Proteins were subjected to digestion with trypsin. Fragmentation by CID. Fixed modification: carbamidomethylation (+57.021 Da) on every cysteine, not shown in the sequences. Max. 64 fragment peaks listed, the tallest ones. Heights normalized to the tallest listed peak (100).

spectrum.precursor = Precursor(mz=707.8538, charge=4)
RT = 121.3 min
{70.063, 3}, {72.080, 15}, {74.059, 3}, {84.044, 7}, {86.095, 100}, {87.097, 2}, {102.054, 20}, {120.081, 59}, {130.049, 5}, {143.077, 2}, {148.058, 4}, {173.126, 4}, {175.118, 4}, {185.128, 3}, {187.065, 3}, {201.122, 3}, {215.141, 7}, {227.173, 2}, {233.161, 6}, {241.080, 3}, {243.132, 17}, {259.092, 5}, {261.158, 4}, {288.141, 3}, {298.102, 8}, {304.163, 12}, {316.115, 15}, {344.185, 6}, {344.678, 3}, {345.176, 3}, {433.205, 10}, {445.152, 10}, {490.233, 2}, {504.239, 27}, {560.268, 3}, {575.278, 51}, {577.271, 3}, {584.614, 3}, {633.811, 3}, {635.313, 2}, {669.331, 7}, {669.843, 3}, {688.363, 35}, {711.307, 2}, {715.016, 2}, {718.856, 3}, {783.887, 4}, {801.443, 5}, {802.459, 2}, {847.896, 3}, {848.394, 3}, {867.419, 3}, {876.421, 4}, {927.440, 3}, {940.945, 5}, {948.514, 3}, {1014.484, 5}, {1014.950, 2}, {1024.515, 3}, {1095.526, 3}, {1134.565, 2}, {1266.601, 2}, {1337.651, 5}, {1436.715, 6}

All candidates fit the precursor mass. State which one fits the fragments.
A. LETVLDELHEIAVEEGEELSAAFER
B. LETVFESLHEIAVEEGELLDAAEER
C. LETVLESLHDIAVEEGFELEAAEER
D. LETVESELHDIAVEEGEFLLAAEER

D fits best. Count the b and y ions that match: 4 for A, 8 for B, 8 for C and 23 for D.

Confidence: 0.99
Fragment assignments: Imm-L/I = 86.095, Imm-F = 120.081, y5+ = 575.278, y6+ = 688.363, y4+ = 504.239, Imm-E = 102.054, b2+ = 243.132, Imm-V = 72.080, internal-EEG = 316.115, y2+ = 304.163, y3+ = 433.205, internal-EEGE = 445.152, internal-EEG-H2O = 298.102, b12++ = 669.331, a2+ = 215.141, Imm-E-H2O = 84.044, b3+ = 344.185, b13+ = 1436.715, b17++ = 940.945, internal-EE = 259.092, y7+ = 801.443, b12+ = 1337.651, b18++ = 1014.484, internal-FL = 261.158, y1+ = 175.118, b16++ = 876.421, b11++ = 633.811, b10++ = 577.271, b16-H2O++ = 867.419, b15++ iso1 = 848.394, b13++ = 718.856, y5++ = 288.141, internal-IA = 185.128, internal-EE-H2O = 241.080, b15++ = 847.896, y8+ = 948.514, Imm-T = 74.059, internal-TV = 201.122, y10+ = 1134.565, internal-LL = 227.173, b11+ = 1266.601